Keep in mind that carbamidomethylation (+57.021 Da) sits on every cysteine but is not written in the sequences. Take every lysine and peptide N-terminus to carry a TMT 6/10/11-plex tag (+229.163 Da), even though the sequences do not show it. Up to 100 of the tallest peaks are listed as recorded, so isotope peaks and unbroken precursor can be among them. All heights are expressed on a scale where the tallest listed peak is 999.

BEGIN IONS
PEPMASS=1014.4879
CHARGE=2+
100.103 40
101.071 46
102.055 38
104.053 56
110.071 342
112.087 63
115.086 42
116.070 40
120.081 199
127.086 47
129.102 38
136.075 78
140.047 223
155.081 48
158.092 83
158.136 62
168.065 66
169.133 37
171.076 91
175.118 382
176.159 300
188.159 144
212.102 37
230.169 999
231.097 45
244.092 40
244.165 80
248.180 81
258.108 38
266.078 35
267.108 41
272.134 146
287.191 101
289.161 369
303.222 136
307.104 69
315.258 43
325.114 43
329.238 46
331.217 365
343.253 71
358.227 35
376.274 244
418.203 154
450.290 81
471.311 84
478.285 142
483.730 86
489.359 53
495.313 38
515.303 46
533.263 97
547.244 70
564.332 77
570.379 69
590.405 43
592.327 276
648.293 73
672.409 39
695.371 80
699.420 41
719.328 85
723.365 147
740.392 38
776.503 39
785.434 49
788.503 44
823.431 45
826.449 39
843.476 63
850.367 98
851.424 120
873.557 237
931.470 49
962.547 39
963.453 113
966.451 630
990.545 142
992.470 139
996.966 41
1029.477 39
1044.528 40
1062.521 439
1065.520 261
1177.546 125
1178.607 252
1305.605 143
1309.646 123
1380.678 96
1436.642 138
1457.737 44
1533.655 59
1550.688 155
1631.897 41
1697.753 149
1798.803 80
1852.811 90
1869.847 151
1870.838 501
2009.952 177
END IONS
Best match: TFNMQDVLMATEENR
Chance of being right: 99%
Molecular formula: C82[13C]4H139N22[15N]O29S2; Calculated monoisotopic mass: 2026.9655 Da; Precursor mass error: -2.1 ppm; Protein: Branched-chain-amino-acid aminotransferase (v1g246094, A7SLW1); Taxon: Nematostella vectensis; Measured neutral mass: 2026.961 Da
Marked peaks: 101.071 imm Q; 102.055 imm E; 104.053 imm M; 112.087 imm R-17; 120.081 imm F; 158.092 y1-17; 175.118 y1; 230.169 whole tag; 231.097 int. TE; 244.092 int. QD; 272.134 y2-17; 289.161 y2; 303.222 a1; 331.217 b1; 418.203 y3; 450.290 a2; 478.285 b2; 547.244 y4; 564.332 a3; 592.327 b3; 648.293 y5; 695.371 a4; 719.328 y6; 723.365 b4; 823.431 a5; 850.367 y7; 851.424 b5; 963.453 y8; 966.451 b6; 1062.521 y9; 1065.520 b7; 1177.546 y10; 1178.607 b8; 1305.605 y11; 1309.646 b9; 1380.678 b10; 1436.642 y12; 1533.655 y13-17; 1550.688 y13; 1697.753 y14

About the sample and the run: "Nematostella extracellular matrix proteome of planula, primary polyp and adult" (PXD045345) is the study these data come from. Sample species: Nematostella vectensis. Experimental condition: material: decellularized mesoglea (extracellular matrix). The proteins underwent trypsin digestion. Measurements were performed with Q Exactive as the instrument.